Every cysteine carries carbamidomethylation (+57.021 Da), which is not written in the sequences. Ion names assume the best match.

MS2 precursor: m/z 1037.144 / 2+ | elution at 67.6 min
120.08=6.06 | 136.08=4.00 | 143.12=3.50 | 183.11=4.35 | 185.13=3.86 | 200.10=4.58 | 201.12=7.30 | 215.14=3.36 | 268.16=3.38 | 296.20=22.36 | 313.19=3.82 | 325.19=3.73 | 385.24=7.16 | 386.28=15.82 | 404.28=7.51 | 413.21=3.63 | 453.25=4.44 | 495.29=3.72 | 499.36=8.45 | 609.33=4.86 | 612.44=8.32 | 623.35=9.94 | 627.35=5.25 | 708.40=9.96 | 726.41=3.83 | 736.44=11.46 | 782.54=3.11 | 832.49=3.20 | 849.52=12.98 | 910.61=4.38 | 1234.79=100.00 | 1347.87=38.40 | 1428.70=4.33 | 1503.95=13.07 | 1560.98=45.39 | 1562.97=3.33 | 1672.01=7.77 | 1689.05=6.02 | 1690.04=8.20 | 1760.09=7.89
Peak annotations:
183.11	b2-H2O
185.13	internal-IA
200.10	internal-AQ
201.12	b2
215.14	internal-TI
296.20	b3-H2O
313.19	internal-IAQ
385.24	b4
386.28	y3
453.25	internal-PNIQ
495.29	b5-H2O
499.36	y4
609.33	b7-H2O
612.44	y5
623.35	internal-PNIQAV
627.35	b7
708.40	b8-H2O
726.41	b8
782.54	y7
910.61	y8
1234.79	y11
1347.87	y12
1503.95	y14
1560.98	y15
1672.01	y16-NH3
1689.05	y16
1760.09	y17
Possible identities:
1. VTIAQGGVLPNIQAVLLPK(+14.02)K (tentative, 60%)
2. VTIAQGGVLPNIQAVLLPKK(+14.02) (doubtful, 30%)
Neutral mass: 2072.273 Da

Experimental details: In terms of species, the sample is from Homo sapiens. Conditions of this sample: material: laser-microdissected glomeruli (FFPE kidney biopsy). enzyme=trypsin.